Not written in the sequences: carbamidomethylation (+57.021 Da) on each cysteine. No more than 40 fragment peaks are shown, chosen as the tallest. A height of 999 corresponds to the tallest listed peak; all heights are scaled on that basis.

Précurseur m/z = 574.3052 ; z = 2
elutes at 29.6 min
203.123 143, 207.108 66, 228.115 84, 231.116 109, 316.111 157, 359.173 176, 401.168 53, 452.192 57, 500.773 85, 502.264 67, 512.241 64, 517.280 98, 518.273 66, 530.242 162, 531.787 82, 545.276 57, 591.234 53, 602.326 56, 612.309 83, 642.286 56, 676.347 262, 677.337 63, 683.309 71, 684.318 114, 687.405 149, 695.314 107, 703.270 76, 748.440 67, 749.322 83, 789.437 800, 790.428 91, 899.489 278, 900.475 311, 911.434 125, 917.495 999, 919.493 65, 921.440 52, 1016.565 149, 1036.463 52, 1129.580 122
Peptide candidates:
1. MVQLTGEELK 0.99
Modifications: none
Elemental formula: C49H86N12O17S
Share of listed intensity explained: 61%
Species: Flavobacterium johnsoniae
Neutral mass: 1146.596 Da
Residues whose order the peaks leave open: T5-G6, E7-K10
Fragment assignments:
518.273: y4
676.347: y6
789.437: y7
917.495: y8
1016.565: y9
231.116: b2
359.173: b3
899.489: y8-H2O
900.475: y8-NH3
612.309: b6-H2O
203.123: a2
316.111: int. GEE

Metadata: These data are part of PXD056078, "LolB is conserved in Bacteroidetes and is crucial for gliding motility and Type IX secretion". The specimen is from Flavobacterium johnsoniae. Proteolytic enzyme: trypsin. MS instrument: timsTOF Pro.